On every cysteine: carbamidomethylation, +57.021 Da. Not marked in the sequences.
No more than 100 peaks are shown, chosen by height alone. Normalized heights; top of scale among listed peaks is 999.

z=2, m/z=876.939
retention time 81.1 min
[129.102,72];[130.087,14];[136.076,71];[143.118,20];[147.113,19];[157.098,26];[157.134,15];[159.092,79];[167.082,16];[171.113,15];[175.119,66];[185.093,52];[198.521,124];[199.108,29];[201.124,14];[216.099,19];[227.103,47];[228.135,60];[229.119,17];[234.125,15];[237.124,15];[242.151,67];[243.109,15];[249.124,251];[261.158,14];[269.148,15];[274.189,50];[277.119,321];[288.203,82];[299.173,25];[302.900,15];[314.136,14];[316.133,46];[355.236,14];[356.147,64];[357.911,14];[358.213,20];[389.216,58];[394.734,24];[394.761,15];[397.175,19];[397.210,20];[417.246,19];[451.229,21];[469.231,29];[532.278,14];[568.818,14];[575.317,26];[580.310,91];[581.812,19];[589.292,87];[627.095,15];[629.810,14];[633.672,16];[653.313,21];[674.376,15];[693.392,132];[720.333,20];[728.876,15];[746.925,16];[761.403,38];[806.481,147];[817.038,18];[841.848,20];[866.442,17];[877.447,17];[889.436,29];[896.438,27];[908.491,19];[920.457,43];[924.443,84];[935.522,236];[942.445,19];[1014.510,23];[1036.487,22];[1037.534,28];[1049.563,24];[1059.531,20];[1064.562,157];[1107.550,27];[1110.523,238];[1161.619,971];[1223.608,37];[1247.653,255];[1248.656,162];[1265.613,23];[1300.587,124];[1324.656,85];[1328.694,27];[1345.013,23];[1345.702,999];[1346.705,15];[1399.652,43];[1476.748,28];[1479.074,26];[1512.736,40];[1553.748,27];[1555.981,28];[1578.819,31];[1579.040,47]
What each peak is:
175.119: y_1
288.203: y_2
417.246: y_3
580.310: y_4
693.392: y_5
806.481: y_6
935.522: y_7
1064.562: y_8
1161.619: y_9
1345.702: y_11
1476.748: y_12
277.119: b_2
249.124: a_2
157.098: int. PS-CO
167.082: int. PS-H2O
185.093: int. PS
199.108: int. PE-CO
227.103: int. PE
314.136: int. SPE
316.133: int. MPS
356.147: int. PEE
469.231: int. PEEI
653.313: int. PSPEEI
136.076: Y immonium
1346.705: y_11 iso1
Candidate peptides:
1. FEMPSPEEILYEIR	90%
Theoretical neutral mass: 1751.8440 Da
Explained intensity: 58%
Cleavages seen: 11 of 13
Observed mass: 1751.863 Da
Order not fixed by the main ion series: F1-E2, P4-S5

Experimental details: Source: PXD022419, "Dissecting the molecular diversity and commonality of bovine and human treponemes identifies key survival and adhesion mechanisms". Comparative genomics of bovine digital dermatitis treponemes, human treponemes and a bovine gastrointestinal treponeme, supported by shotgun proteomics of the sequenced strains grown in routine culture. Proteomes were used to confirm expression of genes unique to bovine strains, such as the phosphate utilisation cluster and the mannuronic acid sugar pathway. Sample conditions: organism: Treponema phagedenis; material: cell pellet. Protease: trypsin. Spectrometer: Q Exactive.